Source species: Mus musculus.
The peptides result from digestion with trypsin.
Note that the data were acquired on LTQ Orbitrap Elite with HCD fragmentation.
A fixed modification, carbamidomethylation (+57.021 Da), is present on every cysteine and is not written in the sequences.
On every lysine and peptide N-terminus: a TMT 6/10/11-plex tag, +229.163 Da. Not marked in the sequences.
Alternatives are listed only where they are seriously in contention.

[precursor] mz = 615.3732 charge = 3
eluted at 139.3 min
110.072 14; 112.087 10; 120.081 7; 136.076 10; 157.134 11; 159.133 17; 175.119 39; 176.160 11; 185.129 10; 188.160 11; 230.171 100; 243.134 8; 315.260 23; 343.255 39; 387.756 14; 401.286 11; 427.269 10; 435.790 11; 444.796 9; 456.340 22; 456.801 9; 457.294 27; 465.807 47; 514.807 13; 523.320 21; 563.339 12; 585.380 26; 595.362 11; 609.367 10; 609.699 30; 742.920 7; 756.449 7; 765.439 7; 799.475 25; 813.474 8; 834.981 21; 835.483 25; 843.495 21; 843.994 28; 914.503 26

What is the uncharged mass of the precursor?
1843.098 Da, i.e. (m/z − 1.00728) × 3.

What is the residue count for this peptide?
Number of residues: 11.

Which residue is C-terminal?
Arginine, i.e. R.

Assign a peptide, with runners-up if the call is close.
LIEVDDERKLR [confident]

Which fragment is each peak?
- 230.17: whole tag
- 465.81: y(5) 2+
- 175.12: y(1)
- 343.26: b(1)
- 609.70: parent-NH3 3+
- 457.29: y(5)-NH3 2+
- 585.38: b(3)
- 914.50: b(6)
- 799.48: b(5)
- 315.26: a(1)
- 456.34: b(2)
- 523.32: y(6) 2+
- 514.81: y(6)-NH3 2+
- 401.29: y(4) 2+
- 609.37: parent-H2O 3+
- 112.09: R-NH3 immonium
- 456.80: y(5)-H2O 2+
- 243.13: internal IE
- 742.92: y(10)-NH3 2+

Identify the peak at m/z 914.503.
The peak at m/z 914.503 is b(6): the first 6 residues (LIEVDD), charge 1+.

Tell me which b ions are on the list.
b1, b2, b3, b5 and b6.